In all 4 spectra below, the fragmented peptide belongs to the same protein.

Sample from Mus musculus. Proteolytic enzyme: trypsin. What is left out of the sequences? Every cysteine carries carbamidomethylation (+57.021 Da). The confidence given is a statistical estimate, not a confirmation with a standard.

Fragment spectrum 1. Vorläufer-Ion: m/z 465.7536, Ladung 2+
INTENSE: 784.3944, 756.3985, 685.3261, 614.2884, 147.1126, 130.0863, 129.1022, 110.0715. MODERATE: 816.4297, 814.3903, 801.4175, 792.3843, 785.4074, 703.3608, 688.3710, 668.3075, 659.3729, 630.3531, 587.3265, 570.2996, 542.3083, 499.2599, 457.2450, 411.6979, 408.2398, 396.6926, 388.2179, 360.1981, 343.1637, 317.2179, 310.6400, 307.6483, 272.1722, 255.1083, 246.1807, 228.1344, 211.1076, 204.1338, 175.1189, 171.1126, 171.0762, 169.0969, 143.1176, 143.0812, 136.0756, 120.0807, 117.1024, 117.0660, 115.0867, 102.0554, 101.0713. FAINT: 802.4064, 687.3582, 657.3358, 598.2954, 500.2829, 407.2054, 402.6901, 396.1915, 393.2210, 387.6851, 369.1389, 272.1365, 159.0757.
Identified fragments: y1 +K 147.11; y2 +V 246.18; y3 +A 317.22; y6 +LND 659.37; y7++ +R 408.24; b2 +DR 272.14; b4 +LN 499.26; b5 +D 614.29; b5++ 307.65; b6 +A 685.33; b6++ 343.16; b7 +V 784.39; y1-H2O 129.10; y1-NH3 130.09; b2-NH3 255.11; a7 756.40; precursor-NH3++ 457.25; int(AV-CO) 143.12; int(AV) 171.11; int(LN) 228.13
Top hit: DRLNDAVK [confident]

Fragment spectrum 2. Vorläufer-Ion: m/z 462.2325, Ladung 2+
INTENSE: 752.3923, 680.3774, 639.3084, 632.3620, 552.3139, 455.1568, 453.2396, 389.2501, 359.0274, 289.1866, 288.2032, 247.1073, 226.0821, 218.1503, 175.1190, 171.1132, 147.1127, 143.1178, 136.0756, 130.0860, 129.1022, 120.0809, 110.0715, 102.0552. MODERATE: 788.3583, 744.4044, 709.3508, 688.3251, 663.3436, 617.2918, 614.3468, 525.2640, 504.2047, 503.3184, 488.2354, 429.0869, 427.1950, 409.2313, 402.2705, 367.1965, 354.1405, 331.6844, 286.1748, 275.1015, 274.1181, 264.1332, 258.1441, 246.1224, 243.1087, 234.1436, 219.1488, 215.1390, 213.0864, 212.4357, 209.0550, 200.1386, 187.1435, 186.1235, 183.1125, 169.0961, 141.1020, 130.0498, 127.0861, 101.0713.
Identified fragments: y1 +R 175.12; y2 +L 288.20; y3 +T 389.25; y4 +Y 552.31; y5 +Q 680.38; y5-NH3 663.34; y5-H2O++ 331.68; b2-H2O 226.08; b3-H2O 354.14; a1 102.06; imm Q 101.07; imm Y 136.08
Top hit: ENQYTLR [confident]

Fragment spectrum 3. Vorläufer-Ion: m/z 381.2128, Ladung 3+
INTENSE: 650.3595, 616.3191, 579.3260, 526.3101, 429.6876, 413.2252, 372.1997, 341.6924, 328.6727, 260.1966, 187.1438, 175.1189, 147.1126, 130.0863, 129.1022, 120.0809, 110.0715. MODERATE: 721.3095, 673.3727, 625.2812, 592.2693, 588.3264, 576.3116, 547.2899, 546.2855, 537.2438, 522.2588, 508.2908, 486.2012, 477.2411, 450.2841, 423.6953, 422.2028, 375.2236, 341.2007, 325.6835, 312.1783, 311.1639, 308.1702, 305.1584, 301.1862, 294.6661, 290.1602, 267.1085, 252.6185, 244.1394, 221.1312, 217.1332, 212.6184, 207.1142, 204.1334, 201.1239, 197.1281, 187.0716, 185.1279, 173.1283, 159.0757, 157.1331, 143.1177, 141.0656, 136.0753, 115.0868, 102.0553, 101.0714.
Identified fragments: y1 +R 175.12; y2 +H 312.18; y3 +T 413.23; y3++ 207.11; y4 +L 526.31; y5 +F 673.37; b2 +SR 244.14; b3 +Q 372.20; b5 +PF 616.32; y4-H2O 508.29; a5 588.33; imm Q 101.07; imm H 110.07; imm F 120.08
Top hit: SRQPFLTHR [confident]

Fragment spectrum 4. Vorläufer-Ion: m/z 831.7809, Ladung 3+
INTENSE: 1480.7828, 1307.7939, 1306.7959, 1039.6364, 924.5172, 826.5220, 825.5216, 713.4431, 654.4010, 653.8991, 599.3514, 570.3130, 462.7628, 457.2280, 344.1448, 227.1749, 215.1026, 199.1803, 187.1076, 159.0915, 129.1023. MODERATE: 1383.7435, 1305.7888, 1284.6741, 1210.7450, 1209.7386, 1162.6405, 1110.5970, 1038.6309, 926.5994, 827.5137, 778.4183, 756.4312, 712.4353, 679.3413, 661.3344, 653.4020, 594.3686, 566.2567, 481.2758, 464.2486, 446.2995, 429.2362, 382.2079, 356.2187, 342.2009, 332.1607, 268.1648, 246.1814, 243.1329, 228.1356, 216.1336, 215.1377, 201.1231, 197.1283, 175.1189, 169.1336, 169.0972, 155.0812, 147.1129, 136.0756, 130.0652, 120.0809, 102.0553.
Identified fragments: y1 +K 147.11; y2 +V 246.18; y4 +SI 446.30; y6 +YF 756.43; y8 +PA 924.52; y8++ 462.76; y13 1480.78; b2 +DV 215.10; b3 +E 344.14; b4 +I 457.23; b5 +L 570.31; b10 1110.60; b13 +VSS 1383.74; y1-H2O 129.10; y4-NH3++ 215.14; a2 187.11; a4 429.24; int(PA) 169.10; int(PV-CO) 169.13; int(PV) 197.13; int(SI) 201.12; int(SK) 216.13; int(EI) 243.13; int(PAY) 332.16; int(VEI) 342.20; int(PAYFS) 566.26; int(PAYFSI) 679.34; imm E 102.06; imm F 120.08; imm Y 136.08; imm W 159.09
Top hit: DVEILLDSKPVSSWPAYFSIVK [confident]
Probably mixed in: ILEPGLNVLIPVLDR (2+, m/z 831.00): y1 175.12; b2 227.17; b3 356.22; y5 599.35; y6 712.44; y7 825.52; y9 1038.63; y12 1305.79

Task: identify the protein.
Laminin subunit alpha-4 (Lama4, P97927).